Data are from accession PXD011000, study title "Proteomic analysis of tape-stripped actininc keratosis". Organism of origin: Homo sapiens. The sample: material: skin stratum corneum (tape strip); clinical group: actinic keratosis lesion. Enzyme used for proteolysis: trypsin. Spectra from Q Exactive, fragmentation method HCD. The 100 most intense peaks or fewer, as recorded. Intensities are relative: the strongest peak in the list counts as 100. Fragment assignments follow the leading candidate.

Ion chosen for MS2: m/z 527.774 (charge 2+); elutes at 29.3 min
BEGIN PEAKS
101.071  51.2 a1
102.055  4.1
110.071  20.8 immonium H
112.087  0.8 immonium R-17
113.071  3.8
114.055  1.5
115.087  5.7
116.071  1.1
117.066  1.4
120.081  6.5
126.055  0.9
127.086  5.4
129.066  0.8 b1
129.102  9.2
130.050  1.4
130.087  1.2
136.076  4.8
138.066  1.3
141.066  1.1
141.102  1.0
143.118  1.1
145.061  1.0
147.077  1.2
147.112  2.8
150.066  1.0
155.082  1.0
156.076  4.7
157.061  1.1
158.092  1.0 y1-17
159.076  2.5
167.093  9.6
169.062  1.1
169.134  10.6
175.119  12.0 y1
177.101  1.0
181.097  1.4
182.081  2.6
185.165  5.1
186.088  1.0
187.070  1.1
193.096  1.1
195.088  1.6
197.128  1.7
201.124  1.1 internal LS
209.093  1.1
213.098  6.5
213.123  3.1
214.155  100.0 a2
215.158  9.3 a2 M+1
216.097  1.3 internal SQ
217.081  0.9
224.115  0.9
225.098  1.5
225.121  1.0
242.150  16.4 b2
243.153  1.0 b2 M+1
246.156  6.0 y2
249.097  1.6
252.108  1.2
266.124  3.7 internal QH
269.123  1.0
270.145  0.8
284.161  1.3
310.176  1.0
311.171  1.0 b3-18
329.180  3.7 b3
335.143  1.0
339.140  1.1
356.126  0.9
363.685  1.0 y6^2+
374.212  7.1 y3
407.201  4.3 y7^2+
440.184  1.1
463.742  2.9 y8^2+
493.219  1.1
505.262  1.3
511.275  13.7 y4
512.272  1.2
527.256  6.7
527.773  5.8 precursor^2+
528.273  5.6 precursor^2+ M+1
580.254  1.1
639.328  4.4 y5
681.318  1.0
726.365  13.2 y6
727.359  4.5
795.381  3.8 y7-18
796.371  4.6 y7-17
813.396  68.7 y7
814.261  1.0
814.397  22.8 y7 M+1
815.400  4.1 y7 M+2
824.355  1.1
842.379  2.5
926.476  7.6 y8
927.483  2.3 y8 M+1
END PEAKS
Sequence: (+57.02)-ALSSQHQAR (70%)
Measured neutral mass: 1053.533 Da